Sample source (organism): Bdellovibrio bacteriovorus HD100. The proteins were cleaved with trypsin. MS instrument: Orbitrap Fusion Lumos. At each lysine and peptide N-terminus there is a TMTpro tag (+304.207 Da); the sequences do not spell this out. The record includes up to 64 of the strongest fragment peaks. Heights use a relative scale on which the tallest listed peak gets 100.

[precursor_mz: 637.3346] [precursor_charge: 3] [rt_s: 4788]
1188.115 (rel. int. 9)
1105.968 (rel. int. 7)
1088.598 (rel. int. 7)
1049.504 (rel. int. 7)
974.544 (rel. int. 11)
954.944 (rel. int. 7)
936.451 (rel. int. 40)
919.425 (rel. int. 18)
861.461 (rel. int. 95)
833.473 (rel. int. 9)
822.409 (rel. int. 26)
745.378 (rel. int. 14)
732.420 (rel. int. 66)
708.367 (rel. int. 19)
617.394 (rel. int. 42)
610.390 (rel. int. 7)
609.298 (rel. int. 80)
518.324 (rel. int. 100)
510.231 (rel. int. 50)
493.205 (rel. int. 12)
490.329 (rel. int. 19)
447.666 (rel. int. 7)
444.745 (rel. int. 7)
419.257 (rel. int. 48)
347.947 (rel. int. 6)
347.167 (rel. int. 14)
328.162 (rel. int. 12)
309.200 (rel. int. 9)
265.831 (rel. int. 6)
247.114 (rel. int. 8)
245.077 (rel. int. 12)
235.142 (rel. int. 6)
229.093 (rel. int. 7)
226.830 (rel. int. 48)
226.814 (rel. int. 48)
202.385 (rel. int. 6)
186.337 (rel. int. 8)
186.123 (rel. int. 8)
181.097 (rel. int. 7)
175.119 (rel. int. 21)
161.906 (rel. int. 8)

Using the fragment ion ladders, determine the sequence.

Precursor m/z 637.3346 at 3+ works out to 1908.982 Da neutral mass.

In the y series, reading runs from the C-terminus and begins at water plus a proton (19.018):
y1 175.119: +156.101 = R
y3 347.167: +172.048 = possibly D + G (order not shown)
y4 510.231: +163.064 = Y
y5 609.298: +99.067 = V
y6 708.367: +99.069 = V
y7 822.409: +114.042 = N
y8 936.451: +114.042 = N
Remainder from the last y ion to MH+: 973.54 = a gap that this step does not resolve

Start at 1.007 (a proton) and follow the b series from the N-terminus:
b1 419.257: +418.250 = N with the terminal +304.21
b2 518.324: +99.067 = V
b3 617.394: +99.070 = V
b4 732.420: +115.026 = D
b5 861.461: +129.041 = E
b6 974.544: +113.083 = L/I
b7 1088.598: +114.054 = N

Together the steps give NVVDELNNVVY<172.048>R, with each open stretch written as its mass. L = Leu or Ile.

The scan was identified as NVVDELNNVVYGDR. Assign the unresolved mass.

GD weighs 172.048, for the gap of 172.048.
Peptide mass: 1908.987 Da (calculated).

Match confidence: 99%
Fragment matches: {"b2": 518.324, "b5": 861.461, "y5": 609.298, "b4": 732.420, "y4": 510.231, "b1": 419.257, "b3": 617.394, "y8": 936.451, "y7": 822.409, "y1": 175.119, "y6": 708.367, "a2": 490.329, "y8-NH3": 919.425, "y3": 347.167, "y4-NH3": 493.205, "internal-DE": 245.077, "internal-NNV": 328.162, "b6": 974.544, "a5": 833.473, "b7": 1088.598, "internal-NN": 229.093}